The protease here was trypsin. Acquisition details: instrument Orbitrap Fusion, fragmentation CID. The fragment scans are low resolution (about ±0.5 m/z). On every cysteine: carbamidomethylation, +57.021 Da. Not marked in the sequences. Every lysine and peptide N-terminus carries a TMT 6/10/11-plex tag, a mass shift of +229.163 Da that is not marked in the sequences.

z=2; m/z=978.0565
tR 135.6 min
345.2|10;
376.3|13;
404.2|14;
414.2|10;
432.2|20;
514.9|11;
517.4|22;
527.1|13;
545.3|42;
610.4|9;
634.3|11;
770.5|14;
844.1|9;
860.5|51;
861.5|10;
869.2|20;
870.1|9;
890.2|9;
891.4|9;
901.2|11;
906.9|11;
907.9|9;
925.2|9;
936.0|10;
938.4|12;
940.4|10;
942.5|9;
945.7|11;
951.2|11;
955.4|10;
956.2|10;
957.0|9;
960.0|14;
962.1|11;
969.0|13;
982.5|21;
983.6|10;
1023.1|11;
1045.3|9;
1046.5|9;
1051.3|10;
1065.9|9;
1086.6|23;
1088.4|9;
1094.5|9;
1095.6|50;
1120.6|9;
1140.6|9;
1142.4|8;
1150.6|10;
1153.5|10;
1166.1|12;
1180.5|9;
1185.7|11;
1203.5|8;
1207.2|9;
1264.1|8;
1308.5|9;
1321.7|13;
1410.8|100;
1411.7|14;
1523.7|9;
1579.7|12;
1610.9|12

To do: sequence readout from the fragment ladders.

The neutral mass of the precursor (m/z 978.0565, 2+) is 1954.098 Da.

The y ladder begins at 19.018 (water plus a proton) and is read from the C-terminus:
y1 376.3: +357.3 = K(+229.16)
y3 634.3: +258.0 = a mass that would fit E + E
y5 860.5: +226.2 = a mass that would fit E + P, or L/I + L/I
y7 1086.6: +226.1 = a mass that would fit E + P, or L/I + L/I
y8 1185.7: +99.1 = V
y10 1410.8: +225.1 = a mass that would fit P + Q
y11 1523.7: +112.9 = L/I
y12 1610.9: +87.2 = S
Whole peptide (MH+) minus the last y ion: 344.2 = D with the terminal +229.16

b series from the N-terminal end, starting value H+ (1.007):
b1 345.2: +344.2 = D with the terminal +229.16
b2 432.2: +87.0 = S
b3 545.3: +113.1 = L/I
b5 770.5: +225.2 = a mass that would fit P + Q
b7 982.5: +212.0 = a mass that would fit D + P, or L/I + V
b8 1095.6: +113.1 = L/I
b10 1321.7: +226.1 = a mass that would fit E + P, or L/I + L/I
b12 1579.7: +258.0 = a mass that would fit E + E
Delta (MH+ - H2O - last b): 357.4 = K(+229.16)

Between the cleavages of b 982.5 and y 1086.6, by the precursor mass: 113.0 = L/I

These singly charged ions give only part of the sequence: DSL[225.2 Da]VLL[226.1 Da][258.0 Da]K. Each L may be isoleucine.

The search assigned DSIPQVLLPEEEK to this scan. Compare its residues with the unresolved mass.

Gap 225.2 -> PQ (225.111)
Gap 226.1 -> PE (226.095)
Gap 258.0 -> EE (258.085)
Calculated mass 1954.103 Da; observed 1954.098 Da.

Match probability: 99%
Assigned peaks: 376.3 is y1 | 634.3 is y3 | 860.5 is y5 | 1086.6 is y7 | 1185.7 is y8 | 1410.8 is y10 | 1523.7 is y11 | 1610.9 is y12 | 345.2 is b1 | 432.2 is b2 | 545.3 is b3 | 770.5 is b5 | 982.5 is b7 | 1095.6 is b8 | 1321.7 is b10 | 1579.7 is b12 | 414.2 is b2-H2O | 404.2 is a2 | 517.4 is a3 | 969.0 is precursor-H2O^2 | 861.5 is y5 13C | 983.6 is b7 13C | 1411.7 is y10 13C